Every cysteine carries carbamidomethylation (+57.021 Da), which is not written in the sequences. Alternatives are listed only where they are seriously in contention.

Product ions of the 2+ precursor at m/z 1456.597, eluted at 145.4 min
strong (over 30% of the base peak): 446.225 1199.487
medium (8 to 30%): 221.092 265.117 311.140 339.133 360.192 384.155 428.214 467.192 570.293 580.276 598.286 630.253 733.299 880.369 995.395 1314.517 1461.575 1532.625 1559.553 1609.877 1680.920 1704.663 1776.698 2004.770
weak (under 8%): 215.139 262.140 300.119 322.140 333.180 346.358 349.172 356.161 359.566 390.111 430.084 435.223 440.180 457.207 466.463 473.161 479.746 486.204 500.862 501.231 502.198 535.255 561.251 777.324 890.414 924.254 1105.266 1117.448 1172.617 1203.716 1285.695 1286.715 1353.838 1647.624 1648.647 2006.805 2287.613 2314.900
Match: LTYGYYFGGDAGDAFDGFDFGDDPSDK - confident, 99%
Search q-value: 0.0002; Protein: Fibrinogen gamma chain (FGG, A0A671YIN0); Species: Sparus aurata; Precursor neutral mass: 2911.179 Da
Identified fragments: 215.139 b2+ | 221.092 internal-YG | 262.140 y2+ | 265.117 internal-TY | 300.119 internal-DPS | 311.140 internal-YF | 322.140 internal-TYG | 349.172 y3+ | 360.192 b3-H2O+ | 384.155 internal-YGY | 428.214 y4-H2O+ | 435.223 b4+ | 446.225 y4+ | 467.192 internal-FDGF | 561.251 y5+ | 570.293 a5+ | 580.276 b5-H2O+ | 598.286 b5+ | 733.299 y7+ | 880.369 y8+ | 890.414 b7-H2O+ | 995.395 y9+ | 1199.487 y11+ | 1314.517 y12+ | 1461.575 y13+ | 1532.625 y14+ | 1704.663 y16+ | 2004.770 y20+ | 2314.900 y22+

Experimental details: Species: Sparus aurata. For digestion, trypsin was used. Acquisition was done on Q Exactive.